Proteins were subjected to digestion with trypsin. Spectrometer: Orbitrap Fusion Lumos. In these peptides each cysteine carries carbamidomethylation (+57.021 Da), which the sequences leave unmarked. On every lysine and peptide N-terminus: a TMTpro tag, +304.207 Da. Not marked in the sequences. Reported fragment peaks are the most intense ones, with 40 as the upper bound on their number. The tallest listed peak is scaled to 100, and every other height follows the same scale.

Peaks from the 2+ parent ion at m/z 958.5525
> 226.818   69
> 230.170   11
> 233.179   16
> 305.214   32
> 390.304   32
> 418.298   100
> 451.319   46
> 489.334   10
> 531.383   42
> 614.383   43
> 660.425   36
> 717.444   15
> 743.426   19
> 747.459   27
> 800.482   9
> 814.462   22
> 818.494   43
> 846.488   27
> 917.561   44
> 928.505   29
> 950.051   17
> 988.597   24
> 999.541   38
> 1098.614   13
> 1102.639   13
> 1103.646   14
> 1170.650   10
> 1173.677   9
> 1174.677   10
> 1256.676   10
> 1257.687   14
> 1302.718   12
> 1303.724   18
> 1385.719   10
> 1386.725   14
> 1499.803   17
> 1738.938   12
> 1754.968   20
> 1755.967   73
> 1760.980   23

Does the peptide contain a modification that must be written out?
No modification to report.

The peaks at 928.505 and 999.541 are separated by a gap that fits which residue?
The spacing of 71.036 matches alanine (A), whose residue mass is 71.037.

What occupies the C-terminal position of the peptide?
That is lysine (K).

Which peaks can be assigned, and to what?
y1+ 451.319
y2+ 614.383
y3+ 743.426
y4+ 814.462
y5+ 928.505
y6+ 999.541
y7+ 1098.614
y9+ 1256.676
y10+ 1385.719
b1+ 418.298
b2+ 531.383
b3+ 660.425
b4+ 747.459
b5+ 818.494
b6+ 917.561
b7+ 988.597
b8+ 1102.639
b9+ 1173.677
b10+ 1302.718
b5-H2O+ 800.482
a1+ 390.304
cleaved tag 305.214
b8+ 13C 1103.646
b9+ 13C 1174.677
y9+ 13C 1257.687
b10+ 13C 1303.724
y10+ 13C 1386.725

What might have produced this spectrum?
LIESAVANAEYK - 0.99

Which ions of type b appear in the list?
b1, b2, b3, b4, b5, b6, b7, b8, b9 and b10.